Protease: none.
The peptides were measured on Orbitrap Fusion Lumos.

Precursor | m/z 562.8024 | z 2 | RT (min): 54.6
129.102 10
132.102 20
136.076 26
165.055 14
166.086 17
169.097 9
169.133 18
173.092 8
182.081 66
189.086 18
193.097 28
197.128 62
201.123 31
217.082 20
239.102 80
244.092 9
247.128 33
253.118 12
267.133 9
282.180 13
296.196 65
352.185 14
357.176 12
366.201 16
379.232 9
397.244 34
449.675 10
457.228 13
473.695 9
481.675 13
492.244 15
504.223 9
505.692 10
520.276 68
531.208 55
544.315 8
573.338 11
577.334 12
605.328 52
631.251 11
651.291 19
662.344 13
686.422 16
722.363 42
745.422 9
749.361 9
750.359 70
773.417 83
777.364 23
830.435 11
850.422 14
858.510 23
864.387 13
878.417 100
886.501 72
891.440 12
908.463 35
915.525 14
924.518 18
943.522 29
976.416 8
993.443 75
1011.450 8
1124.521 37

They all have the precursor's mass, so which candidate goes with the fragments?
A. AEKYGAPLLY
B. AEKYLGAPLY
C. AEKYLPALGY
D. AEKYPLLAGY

C, AEKYLPALGY.

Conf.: 99%
Peak labels: 773.417 (b7); 239.102 (y2); 886.501 (b8); 520.276 (y5); 182.081 (y1); 605.328 (b5); 943.522 (b9); 136.076 (imm(Y)); 858.510 (a8); 924.518 (y8); 492.244 (b4); 352.185 (y3); 915.525 (a9); 282.180 (internal LPA); 577.334 (a5); 745.422 (a7); 173.092 (a2)